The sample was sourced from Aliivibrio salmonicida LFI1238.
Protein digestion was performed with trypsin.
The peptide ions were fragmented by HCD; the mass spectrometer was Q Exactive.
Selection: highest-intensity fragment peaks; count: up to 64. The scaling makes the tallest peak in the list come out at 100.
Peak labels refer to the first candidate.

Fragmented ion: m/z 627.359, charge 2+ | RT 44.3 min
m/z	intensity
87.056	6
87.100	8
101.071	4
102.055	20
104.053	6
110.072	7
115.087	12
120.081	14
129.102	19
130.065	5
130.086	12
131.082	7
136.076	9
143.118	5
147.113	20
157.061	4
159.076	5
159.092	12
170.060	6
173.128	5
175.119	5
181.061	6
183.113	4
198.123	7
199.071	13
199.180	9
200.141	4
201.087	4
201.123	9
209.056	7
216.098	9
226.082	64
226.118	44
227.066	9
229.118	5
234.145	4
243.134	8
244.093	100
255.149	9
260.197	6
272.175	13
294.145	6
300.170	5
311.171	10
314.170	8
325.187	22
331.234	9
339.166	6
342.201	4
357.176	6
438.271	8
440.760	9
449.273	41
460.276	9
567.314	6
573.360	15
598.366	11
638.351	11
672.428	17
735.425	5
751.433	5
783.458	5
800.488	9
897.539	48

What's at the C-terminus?
Lysine [K].

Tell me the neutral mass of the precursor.
By the relation M = (m/z − 1.00728) × 2, M is 1252.703 Da.

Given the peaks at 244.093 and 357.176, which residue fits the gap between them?
The interval measures 113.083 and matches leucine or isoleucine (L/I), residue mass 113.084.

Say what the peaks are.
147.113 is y1; 260.197 is y2; 331.234 is y3; 460.276 is y4; 573.360 is y5; 672.428 is y6; 800.488 is y7; 897.539 is y8; 449.273 is y8 2+; 244.093 is b2; 357.176 is b3; 129.102 is y1-H2O; 130.086 is y1-NH3; 783.458 is y7-NH3; 440.760 is y8-NH3 2+; 226.082 is b2-H2O; 227.066 is b2-NH3; 339.166 is b3-H2O; 102.055 is a1; 216.098 is a2; 198.123 is int PQ-CO; 201.087 is int EA; 226.118 is int PQ; 243.134 is int LE; 314.170 is int LEA; 325.187 is int NLP; 342.201 is int VLE; 438.271 is int LPQV; 567.314 is int PQVLE; 638.351 is int PQVLEA; 87.056 is N immonium; 101.071 is Q immonium

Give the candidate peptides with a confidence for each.
- ENLPQVLEALK 99%

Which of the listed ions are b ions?
b2 and b3.